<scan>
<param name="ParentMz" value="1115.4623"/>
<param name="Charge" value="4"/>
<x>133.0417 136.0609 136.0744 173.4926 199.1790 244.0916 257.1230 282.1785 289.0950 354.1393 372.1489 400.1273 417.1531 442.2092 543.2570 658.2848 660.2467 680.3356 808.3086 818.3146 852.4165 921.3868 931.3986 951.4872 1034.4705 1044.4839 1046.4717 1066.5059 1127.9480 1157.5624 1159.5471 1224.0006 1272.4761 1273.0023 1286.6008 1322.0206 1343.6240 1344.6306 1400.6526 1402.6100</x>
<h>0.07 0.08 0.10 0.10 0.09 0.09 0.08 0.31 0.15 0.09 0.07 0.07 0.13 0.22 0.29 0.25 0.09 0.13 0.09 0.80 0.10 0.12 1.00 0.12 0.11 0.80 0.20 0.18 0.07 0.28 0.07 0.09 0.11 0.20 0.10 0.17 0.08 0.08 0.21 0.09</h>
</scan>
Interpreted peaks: 282.1785 y2 +PR[+10.0083], 442.2092 y3 +C[+57.0215], 543.2570 y4 +T, 658.2848 y5 +D, 818.3146 y6 +C[+57.0215], 931.3986 y7 +L, 1044.4839 y8 +I, 1157.5624 y9 +I, 1343.6240 y11 +GE, 1400.6526 y12 +G, 680.3356 b6, 852.4165 b8 +TA, 951.4872 b9 +V, 1066.5059 b10 +D, 1286.6008 b12 +GY, 1127.9480 b19 2+, 1272.4761 b21 2+ +C[+57.0215]E, 1322.0206 b22 2+ +V, 244.0916 internal QD, 257.1230 internal QQ, 289.0950 internal C[+57.0215]Q, 372.1489 internal QGGE, 417.1531 internal C[+57.0215]QQ, 133.0417 imm C(cam), 136.0744 imm Y, 1344.6306 y11 iso1
Likeliest peptide: K[+8.0142]GEEEVTAVDGYET[+79.9663]DHQDYC[+57.0215]EVC[+57.0215]QQGGEIILC[+57.0215]DTC[+57.0215]PR[+10.0083]
How sure: likely, 75%
Close rivals: K[+8.0142]GEEEVTAVDGY[+79.9663]ETDHQDYC[+57.0215]EVC[+57.0215]QQGGEIILC[+57.0215]DTC[+57.0215]PR[+10.0083], unlikely, 10%; K[+8.0142]GEEEVTAVDGYETDHQDY[+79.9663]C[+57.0215]EVC[+57.0215]QQGGEIILC[+57.0215]DTC[+57.0215]PR[+10.0083], unlikely, 10%
The site of the modification is ambiguous.

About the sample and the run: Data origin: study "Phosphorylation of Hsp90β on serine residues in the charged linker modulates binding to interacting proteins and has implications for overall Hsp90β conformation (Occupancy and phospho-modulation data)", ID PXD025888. The specimen is from Homo sapiens. MS instrument: Orbitrap Fusion.